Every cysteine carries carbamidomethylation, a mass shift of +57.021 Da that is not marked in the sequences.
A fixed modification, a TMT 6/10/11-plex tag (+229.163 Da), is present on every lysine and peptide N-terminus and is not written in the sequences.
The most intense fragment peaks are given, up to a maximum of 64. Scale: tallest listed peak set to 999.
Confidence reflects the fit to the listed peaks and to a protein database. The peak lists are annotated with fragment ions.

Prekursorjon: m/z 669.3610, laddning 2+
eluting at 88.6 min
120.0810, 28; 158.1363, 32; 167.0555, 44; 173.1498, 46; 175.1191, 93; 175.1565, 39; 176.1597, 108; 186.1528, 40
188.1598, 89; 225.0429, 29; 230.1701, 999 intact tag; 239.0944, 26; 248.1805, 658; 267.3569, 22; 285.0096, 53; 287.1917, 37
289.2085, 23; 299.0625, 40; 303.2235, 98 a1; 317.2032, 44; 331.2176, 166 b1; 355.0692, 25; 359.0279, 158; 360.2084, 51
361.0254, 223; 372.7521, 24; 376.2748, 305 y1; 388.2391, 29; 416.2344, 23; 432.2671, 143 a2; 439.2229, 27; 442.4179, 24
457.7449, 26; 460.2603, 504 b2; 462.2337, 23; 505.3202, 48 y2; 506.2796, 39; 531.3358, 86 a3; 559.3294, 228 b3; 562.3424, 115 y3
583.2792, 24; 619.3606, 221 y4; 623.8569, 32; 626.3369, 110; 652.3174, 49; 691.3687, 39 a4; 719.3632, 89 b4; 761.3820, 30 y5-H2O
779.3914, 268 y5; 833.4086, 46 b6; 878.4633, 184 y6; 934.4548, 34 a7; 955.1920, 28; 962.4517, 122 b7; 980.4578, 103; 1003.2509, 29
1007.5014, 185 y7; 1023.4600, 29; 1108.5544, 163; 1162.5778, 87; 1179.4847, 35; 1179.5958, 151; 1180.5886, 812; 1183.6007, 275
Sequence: TEVCGGEK
Probability: 0.99
Modifications: only the fixed ones; Theoretical neutral mass: 1336.7062 Da; Precursor error: +0.9 ppm; Backbone bonds with an ion: 7 of 7; Source protein: Insulin-like growth factor 1 receptor (IGF1R, P08069); Location: 689-696; Protein's organism: Homo sapiens; Observed mass: 1336.707 Da; Residues whose order the peaks leave open: none

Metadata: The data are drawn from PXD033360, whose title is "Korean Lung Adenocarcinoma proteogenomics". Species of origin: Homo sapiens. Protein cleavage by trypsin. Spectra from Q Exactive, fragmentation method HCD.